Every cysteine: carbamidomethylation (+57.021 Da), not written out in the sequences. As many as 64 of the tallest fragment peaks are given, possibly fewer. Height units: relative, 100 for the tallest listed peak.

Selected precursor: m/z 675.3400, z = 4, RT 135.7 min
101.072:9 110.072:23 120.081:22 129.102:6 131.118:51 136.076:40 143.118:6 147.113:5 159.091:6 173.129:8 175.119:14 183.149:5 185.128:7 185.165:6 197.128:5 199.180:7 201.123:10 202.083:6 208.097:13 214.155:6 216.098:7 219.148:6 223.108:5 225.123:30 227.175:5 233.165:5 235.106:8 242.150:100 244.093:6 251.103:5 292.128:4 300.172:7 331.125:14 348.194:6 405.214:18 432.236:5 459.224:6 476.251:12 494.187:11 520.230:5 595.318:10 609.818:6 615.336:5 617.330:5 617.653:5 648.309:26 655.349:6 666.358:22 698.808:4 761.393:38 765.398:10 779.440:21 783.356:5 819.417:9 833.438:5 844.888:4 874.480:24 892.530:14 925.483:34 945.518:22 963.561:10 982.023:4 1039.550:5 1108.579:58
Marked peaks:
242.150 → b2
136.076 → immonium Y
925.483 → y17²⁺
225.123 → b2-NH3
110.072 → immonium H
666.358 → y6
779.440 → y7
405.214 → b3
892.530 → y8
175.119 → y1
595.318 → y5
963.561 → y9
101.072 → immonium Q
199.180 → int LI-CO
185.128 → int LA
214.155 → a2
223.108 → int YS-CO
1039.550 → y19²⁺
833.438 → y15²⁺
617.330 → y17³⁺
227.175 → int LI
615.336 → y11²⁺
251.103 → int YS
292.128 → int QY
982.023 → y18²⁺
Matches:
  LQYSQ[Deamidated]DIPSHLADEHALIASYVAR (likely, 70%)
  LQYSQDIPSHLADEHALIASYVAR via the M+1 peak (unlikely, 30%)
Organism: Homo sapiens
Precursor neutral mass: 2697.331 Da

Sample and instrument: The sample analysed here came from Homo sapiens. Recorded for this sample: material: prostate tissue, formalin-fixed paraffin-embedded; method: Super-SILAC spike-in standard, SAX fractionation, Q Exactive; extract: whole cell protein extract, FASP digest. Proteolytic enzyme: trypsin. For these spectra the fragmentation method was HCD.